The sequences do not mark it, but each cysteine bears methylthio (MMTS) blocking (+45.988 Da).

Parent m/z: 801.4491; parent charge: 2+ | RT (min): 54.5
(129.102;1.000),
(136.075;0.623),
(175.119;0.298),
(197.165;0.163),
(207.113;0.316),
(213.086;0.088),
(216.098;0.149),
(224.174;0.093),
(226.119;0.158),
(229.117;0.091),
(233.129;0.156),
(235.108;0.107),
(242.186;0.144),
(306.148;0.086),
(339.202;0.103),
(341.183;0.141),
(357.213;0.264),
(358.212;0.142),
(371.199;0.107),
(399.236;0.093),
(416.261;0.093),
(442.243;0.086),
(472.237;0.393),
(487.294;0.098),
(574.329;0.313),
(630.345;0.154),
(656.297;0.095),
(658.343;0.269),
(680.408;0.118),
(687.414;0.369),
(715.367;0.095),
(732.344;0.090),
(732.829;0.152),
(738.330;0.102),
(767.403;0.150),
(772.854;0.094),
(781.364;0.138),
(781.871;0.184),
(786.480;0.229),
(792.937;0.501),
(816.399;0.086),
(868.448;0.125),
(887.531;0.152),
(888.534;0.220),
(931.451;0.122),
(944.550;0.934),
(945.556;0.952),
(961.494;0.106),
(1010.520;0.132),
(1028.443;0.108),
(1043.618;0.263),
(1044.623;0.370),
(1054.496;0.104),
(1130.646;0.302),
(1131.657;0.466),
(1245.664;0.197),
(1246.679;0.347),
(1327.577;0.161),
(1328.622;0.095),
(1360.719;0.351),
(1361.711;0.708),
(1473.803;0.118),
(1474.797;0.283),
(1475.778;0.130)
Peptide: KLDDSVGTVISALQR - 99%
Formula: C68H120N20O24 | Calculated mass: 1600.8784 Da | Intensity explained: 46% | Backbone bonds with an ion: 13 of 14 | Protein match: Arylsulfatase B-like (LOC103517846, A0A1S3DG86) | Residues: 258-272 | Taxon: Diaphorina citri
Annotated peaks:
* 945.556 = y9 isotope
* 944.550 = y9
* 792.937 = prec-17^2
* 472.237 = b4
* 687.414 = y6
* 1360.719 = y13
* 574.329 = y5
* 1130.646 = y11
* 175.119 = y1
* 658.343 = b6
* 357.213 = b3
* 1043.618 = y10
* 786.480 = y7
* 1245.664 = y12
* 630.345 = a6
* 887.531 = y8
* 242.186 = b2
* 1473.803 = y14
* 339.202 = b3-18
* 487.294 = y4
* 715.367 = b7
* 416.261 = y3
* 399.236 = y3-17
* 224.174 = b2-18
* 816.399 = b8

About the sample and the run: Sample organism: Diaphorina citri. Protease: trypsin. Measured on Q Exactive.